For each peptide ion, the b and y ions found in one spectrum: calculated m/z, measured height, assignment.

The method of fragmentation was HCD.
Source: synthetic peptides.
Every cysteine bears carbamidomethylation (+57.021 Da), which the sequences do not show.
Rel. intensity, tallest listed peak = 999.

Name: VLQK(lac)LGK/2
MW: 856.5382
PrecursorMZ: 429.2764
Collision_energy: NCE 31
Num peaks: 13
147.11 171 y1
204.13 331 y2
213.16 506 b2
317.22 243 y3
323.20 59 y5^2
341.22 48 b3
379.74 194 y6^2
517.33 436 y4
541.33 26 b4
645.39 999 y5
654.42 3 b5
711.44 10 b6
758.48 573 y6

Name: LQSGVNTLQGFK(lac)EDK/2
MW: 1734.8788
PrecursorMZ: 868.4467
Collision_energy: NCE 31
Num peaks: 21
147.11 999 y1
242.15 228 b2
262.14 114 y2
329.18 97 b3
386.20 41 b4
391.18 60 y3
462.23 19 y7^2
591.30 102 y4
599.31 63 b6
673.36 43 b12^2
704.36 54 y12^2
738.37 49 y5
795.39 210 y6
795.39 210 b14^2
923.45 45 y7
1036.53 72 y8
1137.58 84 y9
1251.62 238 y10
1350.69 50 y11
1407.71 14 y12
1494.74 54 y13

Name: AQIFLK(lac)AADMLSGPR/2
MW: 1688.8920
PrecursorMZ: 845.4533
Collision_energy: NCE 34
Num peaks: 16
175.12 364 y1
200.10 851 b2
272.17 58 y2
313.19 297 b3
329.19 64 y3
416.23 105 y4
460.26 126 b4
529.31 43 y5
660.35 301 y6
775.38 174 y7
846.41 999 y8
917.45 749 y9
1117.57 637 y10
1230.65 398 y11
1377.72 412 y12
1490.80 69 y13

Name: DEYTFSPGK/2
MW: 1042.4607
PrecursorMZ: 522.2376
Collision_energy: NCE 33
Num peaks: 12
147.11 112 y1
204.13 120 y2
245.08 492 b2
301.19 999 y3
388.22 374 y4
400.20 13 y7^2
408.14 43 b3
509.19 23 b4
535.29 238 y5
636.34 424 y6
799.40 484 y7
928.44 10 y8

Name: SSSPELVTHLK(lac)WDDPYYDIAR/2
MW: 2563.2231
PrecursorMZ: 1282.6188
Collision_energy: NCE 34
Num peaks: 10
175.12 207 y1
359.24 315 y3
488.20 90 b5
897.45 999 y7
938.46 102 b9
1012.47 118 y8
1051.54 112 b10
1313.58 79 y10
1626.78 119 y12
1764.84 132 b15

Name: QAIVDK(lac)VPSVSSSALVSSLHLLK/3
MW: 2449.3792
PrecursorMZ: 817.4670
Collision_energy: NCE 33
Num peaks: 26
147.11 395 y1
187.14 69 y3^2
200.10 523 b2
260.20 184 y2
313.19 617 b3
364.20 59 b6^2
373.28 133 y3
412.26 84 b4
510.34 285 y4
527.28 128 b5
623.42 130 y5
710.46 205 y6
727.40 294 b6
797.49 999 y7
812.97 530 y16^2
826.47 587 b7
827.46 157 b16^2
862.50 104 y17^2
896.56 748 y8
1009.64 463 y9
1080.68 201 y10
1152.64 116 b22^2
1167.71 261 y11
1254.74 366 y12
1341.77 751 y13
1624.93 719 y16

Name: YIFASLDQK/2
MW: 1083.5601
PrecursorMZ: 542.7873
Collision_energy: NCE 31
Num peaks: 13
147.11 209 y1
275.17 290 y2
277.15 672 b2
390.20 220 y3
404.71 46 y7^2
424.22 89 b3
461.26 75 y8^2
495.26 80 b4
503.28 102 y4
590.31 342 y5
661.35 260 y6
808.42 999 y7
921.50 141 y8

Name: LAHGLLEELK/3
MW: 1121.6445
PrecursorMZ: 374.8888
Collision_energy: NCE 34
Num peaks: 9
147.11 999 y1
260.20 697 y2
322.19 226 b3
379.21 602 b4
389.24 55 y3
492.29 308 b5
518.28 211 y4
631.37 95 y5
801.47 111 y7

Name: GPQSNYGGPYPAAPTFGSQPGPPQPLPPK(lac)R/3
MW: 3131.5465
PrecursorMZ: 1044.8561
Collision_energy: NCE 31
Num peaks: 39
175.12 192 y1
283.14 59 b3
285.17 12 y4^2
370.17 42 b4
390.24 35 y6^2
472.29 72 y3
484.22 20 b5
551.32 654 y9^2
569.34 999 y4
579.84 29 y10^2
628.36 612 y11^2
647.28 47 b6
682.42 12 y5
704.30 64 b7
761.32 28 b8
764.42 12 y14^2
779.48 233 y6
837.95 25 y15^2
858.37 7 b9
888.48 5 y16^2
907.54 38 y7
937.00 54 y17^2
972.52 19 y18^2
1004.59 87 y8
1021.44 107 b10
1056.57 63 y20^2
1101.64 90 y9
1158.66 45 y10
1186.62 5 y22^2
1189.53 27 b12
1255.72 506 y11
1260.56 298 b13
1458.66 38 b15
1470.81 5 y13
1527.83 7 y14
1605.73 40 b16
1662.75 19 b17
1873.00 28 y17
1877.85 18 b19

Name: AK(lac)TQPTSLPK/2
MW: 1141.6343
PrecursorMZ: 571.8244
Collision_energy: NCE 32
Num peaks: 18
147.11 142 y1
244.17 969 y2
272.16 994 b2
273.17 170 y5^2
357.25 51 y3
373.21 296 b3
444.28 108 y4
498.77 8 b9^2
501.27 35 b4
536.31 93 y9^2
545.33 26 y5
598.32 15 b5
642.38 999 y6
699.37 13 b6
770.44 104 y7
871.49 921 y8
899.48 23 b8
1071.60 4 y9

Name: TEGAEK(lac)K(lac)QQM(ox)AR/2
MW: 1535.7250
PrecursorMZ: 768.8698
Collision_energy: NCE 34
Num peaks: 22
175.12 255 y1
231.10 551 b2
246.16 270 y2
288.12 677 b3
359.16 218 b4
393.19 346 y3
425.22 40 y6^2
488.20 108 b5
521.25 542 y4
525.27 211 y7^2
589.80 23 y8^2
625.31 13 y9^2
649.31 961 y5
653.82 46 y10^2
688.31 74 b6
849.42 999 y6
888.43 38 b7
1049.54 571 y7
1178.58 461 y8
1249.62 109 y9
1306.64 419 y10
1435.68 18 y11

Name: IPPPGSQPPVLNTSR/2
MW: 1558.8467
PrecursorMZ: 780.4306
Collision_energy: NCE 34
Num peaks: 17
175.12 174 y1
211.14 163 b2
442.25 38 y8^2
477.24 31 y4
590.33 23 y5
626.84 116 y12^2
675.36 999 y13^2
677.36 22 b7
723.89 677 y14^2
786.45 40 y7
871.47 56 b9
883.50 386 y8
1011.56 42 y9
1098.59 52 y10
1155.61 94 y11
1252.66 365 y12
1349.72 682 y13

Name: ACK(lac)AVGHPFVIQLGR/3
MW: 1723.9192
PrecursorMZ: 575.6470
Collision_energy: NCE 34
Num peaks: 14
175.12 310 y1
232.14 62 y2
345.22 92 y3
465.28 116 y8^2
473.28 136 y4
586.37 268 y5
611.86 81 y11^2
647.37 76 y12^2
685.44 267 y6
747.43 62 y13^2
832.50 162 y7
929.56 999 y8
1123.64 87 y10
1293.74 38 y12

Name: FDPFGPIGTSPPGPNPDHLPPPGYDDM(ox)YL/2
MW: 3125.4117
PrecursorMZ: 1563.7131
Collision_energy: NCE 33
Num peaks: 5
564.25 198 b5
774.38 125 b7
989.39 191 y8
1086.44 300 y9
1183.50 999 y10